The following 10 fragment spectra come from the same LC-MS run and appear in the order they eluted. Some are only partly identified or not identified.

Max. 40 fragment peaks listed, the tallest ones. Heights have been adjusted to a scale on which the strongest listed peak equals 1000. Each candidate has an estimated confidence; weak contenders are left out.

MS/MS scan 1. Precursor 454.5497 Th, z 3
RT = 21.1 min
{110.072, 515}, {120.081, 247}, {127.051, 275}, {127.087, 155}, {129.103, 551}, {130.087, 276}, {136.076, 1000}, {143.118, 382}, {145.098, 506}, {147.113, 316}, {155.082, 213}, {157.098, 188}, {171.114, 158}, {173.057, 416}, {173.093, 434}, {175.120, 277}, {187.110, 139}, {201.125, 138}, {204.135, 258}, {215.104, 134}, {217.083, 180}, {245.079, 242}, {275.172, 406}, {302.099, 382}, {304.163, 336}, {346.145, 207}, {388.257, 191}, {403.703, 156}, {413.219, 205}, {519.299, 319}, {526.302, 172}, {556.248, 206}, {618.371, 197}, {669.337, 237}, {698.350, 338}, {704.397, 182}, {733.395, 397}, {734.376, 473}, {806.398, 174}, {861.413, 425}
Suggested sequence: VGDEVYGDIHEK via the M+1 peak
Estimated confidence: 0.99
Other contenders: none
Peak identities:
110.072  immonium H
129.103  a2
130.087  y1-NH3
136.076  immonium Y
147.113  y1
157.098  b2
302.099  int. GDE
413.219  y3
526.302  y4
698.350  y6
861.413  y7

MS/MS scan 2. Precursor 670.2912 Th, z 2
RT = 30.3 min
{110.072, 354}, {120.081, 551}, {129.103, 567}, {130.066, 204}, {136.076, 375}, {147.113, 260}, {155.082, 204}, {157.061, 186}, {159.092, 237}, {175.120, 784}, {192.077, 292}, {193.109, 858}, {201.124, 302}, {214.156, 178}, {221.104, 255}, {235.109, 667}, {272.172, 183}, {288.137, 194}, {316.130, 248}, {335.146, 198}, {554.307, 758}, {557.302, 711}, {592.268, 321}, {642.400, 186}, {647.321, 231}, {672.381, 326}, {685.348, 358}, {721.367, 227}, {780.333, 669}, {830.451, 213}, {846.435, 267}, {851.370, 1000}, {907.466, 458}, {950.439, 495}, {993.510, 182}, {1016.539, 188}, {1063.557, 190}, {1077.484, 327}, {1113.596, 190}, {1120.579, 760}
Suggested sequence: DFSDDQQDITR
Estimated confidence: 0.45
Other contenders: none
Peak identities:
120.081  immonium F
175.120  y1
235.109  a2
1077.484  y9

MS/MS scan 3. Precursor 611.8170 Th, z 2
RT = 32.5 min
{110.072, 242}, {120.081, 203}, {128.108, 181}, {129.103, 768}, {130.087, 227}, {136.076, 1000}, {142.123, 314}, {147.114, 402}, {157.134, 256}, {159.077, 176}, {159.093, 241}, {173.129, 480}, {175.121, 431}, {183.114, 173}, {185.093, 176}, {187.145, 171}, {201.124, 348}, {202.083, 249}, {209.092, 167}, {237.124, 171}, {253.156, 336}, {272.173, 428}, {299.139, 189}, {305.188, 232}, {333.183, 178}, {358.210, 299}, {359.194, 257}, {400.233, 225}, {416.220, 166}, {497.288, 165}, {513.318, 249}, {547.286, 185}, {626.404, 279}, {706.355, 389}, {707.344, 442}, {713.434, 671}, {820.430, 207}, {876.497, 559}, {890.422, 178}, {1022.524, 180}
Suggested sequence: VTTTIGFGSPN[+0.9840]K
Estimated confidence: 0.75
Other contenders: none
Peak identities:
120.081  immonium F
129.103  y1-H2O
130.087  y1-NH3
147.114  y1
173.129  a2
183.114  b2-H2O
201.124  b2
359.194  y3
707.344  y7
820.430  y8
1022.524  y10

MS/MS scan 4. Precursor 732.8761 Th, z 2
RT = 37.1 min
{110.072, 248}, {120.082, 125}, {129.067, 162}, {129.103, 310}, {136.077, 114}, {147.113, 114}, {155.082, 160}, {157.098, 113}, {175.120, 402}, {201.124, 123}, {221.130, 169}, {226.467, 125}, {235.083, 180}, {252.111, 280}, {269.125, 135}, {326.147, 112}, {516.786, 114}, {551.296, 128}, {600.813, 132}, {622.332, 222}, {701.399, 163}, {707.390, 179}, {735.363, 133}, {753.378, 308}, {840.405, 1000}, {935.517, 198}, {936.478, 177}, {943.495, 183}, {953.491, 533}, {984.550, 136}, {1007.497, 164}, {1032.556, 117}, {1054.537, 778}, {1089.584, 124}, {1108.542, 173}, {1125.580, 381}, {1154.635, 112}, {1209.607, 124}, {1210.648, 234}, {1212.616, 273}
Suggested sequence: GVVTTANN[+0.9840]GGFASIR
Estimated confidence: 0.80
Other contenders: GVVTTAN[+0.9840]NGGFASIR, probability 0.10
The site of the modification is ambiguous.
Peak identities (best match):
120.082  immonium F
129.103  a2
157.098  b2
175.120  y1
707.390  y7
1007.497  y10
1108.542  y11
1209.607  y12

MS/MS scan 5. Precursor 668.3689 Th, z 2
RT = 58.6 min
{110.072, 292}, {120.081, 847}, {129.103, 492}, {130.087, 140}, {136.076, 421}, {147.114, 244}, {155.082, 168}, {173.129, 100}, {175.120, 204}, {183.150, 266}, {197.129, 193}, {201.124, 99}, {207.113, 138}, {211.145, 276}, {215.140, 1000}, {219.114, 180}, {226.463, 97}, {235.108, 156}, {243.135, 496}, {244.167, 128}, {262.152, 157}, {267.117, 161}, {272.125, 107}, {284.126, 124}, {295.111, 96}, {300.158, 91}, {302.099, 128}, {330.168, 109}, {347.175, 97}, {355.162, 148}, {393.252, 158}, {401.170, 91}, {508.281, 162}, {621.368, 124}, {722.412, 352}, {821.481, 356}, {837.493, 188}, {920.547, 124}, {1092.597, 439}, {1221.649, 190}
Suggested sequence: IEGDVVTLDFVK via the M+1 peak
Estimated confidence: 0.90
Other contenders: none
Peak identities:
120.081  immonium F
129.103  y1-H2O
130.087  y1-NH3
147.114  y1
173.129  int. VT-CO
201.124  int. VT
215.140  a2
243.135  b2
272.125  int. GDV
300.158  b3
302.099  int. EGD
330.168  int. TLD
393.252  y3
401.170  int. EGDV
508.281  y4
621.368  y5
722.412  y6
821.481  y7
920.547  y8
1092.597  y10
1221.649  y11

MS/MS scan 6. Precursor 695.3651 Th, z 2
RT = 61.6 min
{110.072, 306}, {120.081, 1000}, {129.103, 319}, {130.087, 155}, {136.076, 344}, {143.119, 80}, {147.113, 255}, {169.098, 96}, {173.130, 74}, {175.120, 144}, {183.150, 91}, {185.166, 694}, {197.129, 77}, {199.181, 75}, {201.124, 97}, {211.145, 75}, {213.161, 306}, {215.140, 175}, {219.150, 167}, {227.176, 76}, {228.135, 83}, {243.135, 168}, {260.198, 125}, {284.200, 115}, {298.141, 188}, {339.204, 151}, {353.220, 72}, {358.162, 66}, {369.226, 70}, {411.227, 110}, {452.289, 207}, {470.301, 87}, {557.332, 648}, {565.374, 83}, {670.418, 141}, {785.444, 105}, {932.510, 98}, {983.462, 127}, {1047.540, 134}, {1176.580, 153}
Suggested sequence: VLEDFDIPAELK via the M+1 peak
Estimated confidence: 0.90
Other contenders: none
Peak identities:
120.081  immonium F
129.103  y1-H2O
130.087  y1-NH3
147.113  y1
169.098  int. PA
183.150  int. IP-CO
185.166  a2
211.145  int. IP
213.161  b2
215.140  int. LE-CO
243.135  int. LE
260.198  y2
298.141  int. PAE
358.162  int. LED
411.227  int. IPAE
557.332  y5
670.418  y6
785.444  y7
932.510  y8
1047.540  y9
1176.580  y10

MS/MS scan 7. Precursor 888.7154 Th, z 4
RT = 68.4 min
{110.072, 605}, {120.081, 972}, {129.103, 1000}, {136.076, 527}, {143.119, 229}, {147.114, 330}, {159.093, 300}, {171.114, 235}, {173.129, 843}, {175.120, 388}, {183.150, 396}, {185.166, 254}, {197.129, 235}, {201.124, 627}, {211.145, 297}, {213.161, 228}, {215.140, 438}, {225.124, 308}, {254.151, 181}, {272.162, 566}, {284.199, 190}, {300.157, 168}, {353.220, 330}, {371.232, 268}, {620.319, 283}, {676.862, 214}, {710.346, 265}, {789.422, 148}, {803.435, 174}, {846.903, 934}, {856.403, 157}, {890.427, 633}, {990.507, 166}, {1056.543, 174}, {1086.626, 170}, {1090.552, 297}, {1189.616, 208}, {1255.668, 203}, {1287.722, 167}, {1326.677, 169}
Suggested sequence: TVAVIVLDGWGEAKPNEFNAIHVAETPVMDSLK via the M+1 peak
Estimated confidence: 0.90
Other contenders: none
Peak identities:
110.072  immonium H
120.081  immonium F
129.103  y1-H2O
143.119  int. VA-CO
147.114  y1
159.093  immonium W
171.114  int. VA
173.129  a2
185.166  int. VI-CO
197.129  int. PV
201.124  b2
213.161  int. VI
254.151  b3-H2O
272.162  b3
284.199  int. AVI
300.157  int. VAE
353.220  b4-H2O
371.232  b4
789.422  y7
1056.543  b20++
1090.552  y10
1189.616  y11
1326.677  y12

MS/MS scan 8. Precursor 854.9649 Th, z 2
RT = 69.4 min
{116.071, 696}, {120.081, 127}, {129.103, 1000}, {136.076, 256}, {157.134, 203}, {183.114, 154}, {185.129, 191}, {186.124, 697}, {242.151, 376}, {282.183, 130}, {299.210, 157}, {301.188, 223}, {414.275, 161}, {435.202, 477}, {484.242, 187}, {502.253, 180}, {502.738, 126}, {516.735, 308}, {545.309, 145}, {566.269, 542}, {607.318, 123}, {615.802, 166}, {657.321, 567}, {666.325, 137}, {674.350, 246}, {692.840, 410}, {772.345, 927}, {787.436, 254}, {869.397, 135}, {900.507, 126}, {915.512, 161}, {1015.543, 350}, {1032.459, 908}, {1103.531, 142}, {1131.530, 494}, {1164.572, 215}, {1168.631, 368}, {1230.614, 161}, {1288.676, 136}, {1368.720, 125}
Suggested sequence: AIGVAEPLSVFVDTYK
Estimated confidence: 0.55
Other contenders: none
Peak identities:
120.081  immonium F
129.103  y1-H2O
136.076  immonium Y
157.134  a2
185.129  b2
242.151  b3
607.318  y5-H2O
1168.631  y10
1368.720  y12

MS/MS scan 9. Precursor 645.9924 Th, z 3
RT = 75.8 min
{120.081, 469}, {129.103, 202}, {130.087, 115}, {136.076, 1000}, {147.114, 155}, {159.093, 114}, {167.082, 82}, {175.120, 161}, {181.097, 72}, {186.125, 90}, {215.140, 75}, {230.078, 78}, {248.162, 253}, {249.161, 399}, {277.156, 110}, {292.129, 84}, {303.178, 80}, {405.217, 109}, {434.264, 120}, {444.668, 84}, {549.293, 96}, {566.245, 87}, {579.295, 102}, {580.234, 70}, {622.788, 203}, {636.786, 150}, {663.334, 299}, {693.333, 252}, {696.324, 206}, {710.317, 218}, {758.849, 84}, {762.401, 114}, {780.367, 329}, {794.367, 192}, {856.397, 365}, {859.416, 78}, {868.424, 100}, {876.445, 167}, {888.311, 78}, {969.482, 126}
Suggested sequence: VEGPIAWDVLYNFEQR
Estimated confidence: 0.45
Other contenders: LEGPVAWDVLYNFEQR, probability 0.40
Another sequence also explains some of the peaks.
Peak identities (best match):
120.081  immonium F
136.076  immonium Y
159.093  immonium W
175.120  y1
303.178  y2
579.295  y4
693.333  y5
856.397  y6
868.424  b8
969.482  y7

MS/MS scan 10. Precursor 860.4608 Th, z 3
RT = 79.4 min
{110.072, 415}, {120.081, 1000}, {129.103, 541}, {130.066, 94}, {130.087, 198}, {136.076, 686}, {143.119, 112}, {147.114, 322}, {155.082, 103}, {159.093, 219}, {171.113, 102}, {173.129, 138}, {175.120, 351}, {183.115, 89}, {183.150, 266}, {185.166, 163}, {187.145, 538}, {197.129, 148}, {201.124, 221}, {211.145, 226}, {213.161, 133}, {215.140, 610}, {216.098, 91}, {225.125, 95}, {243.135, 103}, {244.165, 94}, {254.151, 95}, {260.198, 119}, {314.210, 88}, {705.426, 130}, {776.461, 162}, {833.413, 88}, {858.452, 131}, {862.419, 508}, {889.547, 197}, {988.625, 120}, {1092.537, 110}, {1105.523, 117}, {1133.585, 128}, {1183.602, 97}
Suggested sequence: TLVSAAGESFTYQTLVIATGSTVLK and a sodium ion in place of a proton (+21.982 Da), position not fixed by the fragments
Estimated confidence: 0.40
Other contenders: none
Peak identities:
120.081  immonium F
129.103  y1-H2O
130.087  y1-NH3
136.076  immonium Y
147.114  y1
173.129  int. TV-CO
183.115  int. TV-H2O
185.166  int. LV-CO
187.145  a2
197.129  b2-H2O
201.124  int. TV
213.161  int. LV
215.140  b2
260.198  y2
314.210  b3
705.426  y7
776.461  y8
889.547  y9
988.625  y10
1133.585  y22++

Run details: Cleaved with trypsin. The fragmentation method was HCD.